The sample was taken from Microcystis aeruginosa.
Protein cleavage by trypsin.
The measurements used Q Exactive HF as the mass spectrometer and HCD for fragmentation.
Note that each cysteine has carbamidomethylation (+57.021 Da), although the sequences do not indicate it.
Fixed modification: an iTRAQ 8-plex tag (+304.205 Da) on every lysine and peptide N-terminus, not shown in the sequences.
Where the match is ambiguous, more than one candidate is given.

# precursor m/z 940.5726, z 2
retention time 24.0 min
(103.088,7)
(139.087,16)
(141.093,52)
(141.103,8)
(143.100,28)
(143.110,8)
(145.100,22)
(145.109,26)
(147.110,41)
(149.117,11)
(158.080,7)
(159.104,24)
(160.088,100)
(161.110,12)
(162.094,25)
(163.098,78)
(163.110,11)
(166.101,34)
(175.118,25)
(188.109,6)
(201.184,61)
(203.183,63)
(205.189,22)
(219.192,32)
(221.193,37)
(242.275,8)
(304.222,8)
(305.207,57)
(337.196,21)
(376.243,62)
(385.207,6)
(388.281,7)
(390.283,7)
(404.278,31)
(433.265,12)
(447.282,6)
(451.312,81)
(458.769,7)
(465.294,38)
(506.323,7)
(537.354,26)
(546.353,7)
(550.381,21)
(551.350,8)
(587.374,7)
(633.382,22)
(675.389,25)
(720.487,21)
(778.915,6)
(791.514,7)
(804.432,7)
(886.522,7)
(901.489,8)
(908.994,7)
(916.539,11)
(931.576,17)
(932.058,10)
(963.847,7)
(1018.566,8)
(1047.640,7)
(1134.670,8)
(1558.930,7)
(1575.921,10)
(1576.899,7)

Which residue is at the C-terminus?
Lysine (K)

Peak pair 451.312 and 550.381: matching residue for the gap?
The gap amounts to 99.069; the matching residue is valine (V) at residue mass 99.068.

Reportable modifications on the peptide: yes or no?
No modification to report.

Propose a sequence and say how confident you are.
AASVISANAAGIVK [0.99]

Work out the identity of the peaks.
| m/z | ion |
|---|---|
| 305.207 | intact tag |
| 376.243 | b1+ |
| 447.282 | b2+ |
| 451.312 | y1+ |
| 506.323 | a3+ |
| 550.381 | y2+ |
| 633.382 | b4+ |
| 720.487 | y4+ |
| 791.514 | y5+ |
| 886.522 | b7-H2O+ |
| 931.576 | precursor-H2O++ |
| 932.058 | precursor-NH3++ |
| 1018.566 | b8+ |
| 1047.640 | y8+ |
| 1134.670 | y9+ |

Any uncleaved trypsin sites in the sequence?
None present.

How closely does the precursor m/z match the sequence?
The theoretical value, m/z 940.5749, yields a relative error of -2.4 ppm.

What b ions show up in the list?
b1, b2, b4 and b8.

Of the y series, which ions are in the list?
y1, y2, y4, y5, y8 and y9.